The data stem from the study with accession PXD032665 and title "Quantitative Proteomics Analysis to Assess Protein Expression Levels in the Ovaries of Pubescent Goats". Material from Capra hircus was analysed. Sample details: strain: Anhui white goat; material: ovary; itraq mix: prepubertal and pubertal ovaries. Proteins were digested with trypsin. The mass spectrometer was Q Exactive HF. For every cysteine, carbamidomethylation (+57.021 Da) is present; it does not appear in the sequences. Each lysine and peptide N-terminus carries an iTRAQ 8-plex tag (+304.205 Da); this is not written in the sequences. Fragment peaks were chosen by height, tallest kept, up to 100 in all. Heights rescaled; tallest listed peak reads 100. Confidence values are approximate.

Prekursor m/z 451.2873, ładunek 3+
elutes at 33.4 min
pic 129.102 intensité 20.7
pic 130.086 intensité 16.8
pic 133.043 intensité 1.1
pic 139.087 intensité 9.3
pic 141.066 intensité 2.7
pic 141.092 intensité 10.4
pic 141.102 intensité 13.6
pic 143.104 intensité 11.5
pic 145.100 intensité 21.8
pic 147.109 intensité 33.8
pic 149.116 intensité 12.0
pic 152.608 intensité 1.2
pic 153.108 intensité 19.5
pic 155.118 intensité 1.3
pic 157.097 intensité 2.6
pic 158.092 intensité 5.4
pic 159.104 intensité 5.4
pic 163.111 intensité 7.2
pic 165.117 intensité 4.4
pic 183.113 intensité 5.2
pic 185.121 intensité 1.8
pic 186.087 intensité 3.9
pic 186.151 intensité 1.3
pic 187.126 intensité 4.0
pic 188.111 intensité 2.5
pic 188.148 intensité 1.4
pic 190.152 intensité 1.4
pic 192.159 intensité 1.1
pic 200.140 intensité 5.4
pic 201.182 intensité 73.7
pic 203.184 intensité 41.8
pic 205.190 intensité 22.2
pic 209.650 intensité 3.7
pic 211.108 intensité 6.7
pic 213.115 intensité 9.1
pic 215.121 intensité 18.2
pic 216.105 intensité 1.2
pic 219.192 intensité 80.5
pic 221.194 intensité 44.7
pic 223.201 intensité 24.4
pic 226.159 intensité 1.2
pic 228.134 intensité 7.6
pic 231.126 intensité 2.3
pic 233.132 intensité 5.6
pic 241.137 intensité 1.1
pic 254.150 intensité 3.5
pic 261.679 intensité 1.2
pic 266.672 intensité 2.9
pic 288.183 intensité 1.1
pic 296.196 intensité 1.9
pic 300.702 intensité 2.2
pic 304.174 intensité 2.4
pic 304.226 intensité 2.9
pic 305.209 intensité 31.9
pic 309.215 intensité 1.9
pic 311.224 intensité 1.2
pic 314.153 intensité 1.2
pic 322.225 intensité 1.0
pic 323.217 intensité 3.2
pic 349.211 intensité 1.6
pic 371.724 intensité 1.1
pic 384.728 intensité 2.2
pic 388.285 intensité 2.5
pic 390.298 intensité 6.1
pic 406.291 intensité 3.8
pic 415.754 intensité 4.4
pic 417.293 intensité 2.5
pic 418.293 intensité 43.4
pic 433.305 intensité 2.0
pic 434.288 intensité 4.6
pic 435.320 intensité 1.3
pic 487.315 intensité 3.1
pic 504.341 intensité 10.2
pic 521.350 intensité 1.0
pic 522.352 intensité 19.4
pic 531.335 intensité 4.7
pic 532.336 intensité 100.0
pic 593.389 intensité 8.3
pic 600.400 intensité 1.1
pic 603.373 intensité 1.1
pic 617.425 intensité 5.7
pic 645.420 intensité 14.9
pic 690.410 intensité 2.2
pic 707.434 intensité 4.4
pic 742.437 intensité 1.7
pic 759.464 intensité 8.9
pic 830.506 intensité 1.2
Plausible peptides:
* LNINAAK [99%]
Calculated monoisotopic mass: 1350.8445 Da
Mass error: -3.2 ppm
Intensity explained: 30%
Bonds covered: 6 of 6
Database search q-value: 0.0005
Order taken from the database: none
Peak assignments: y1++ 226.159, y2++ 261.679, tag ion 305.209, a1 390.298, b1 418.293, y1-H2O 433.305, y1-NH3 434.288, a2 504.341, y2 522.352, b2 532.336, y3 593.389, a3 617.425, b3 645.420, y4-NH3 690.410, y4 707.434, b4-NH3 742.437, b4 759.464, b5 830.506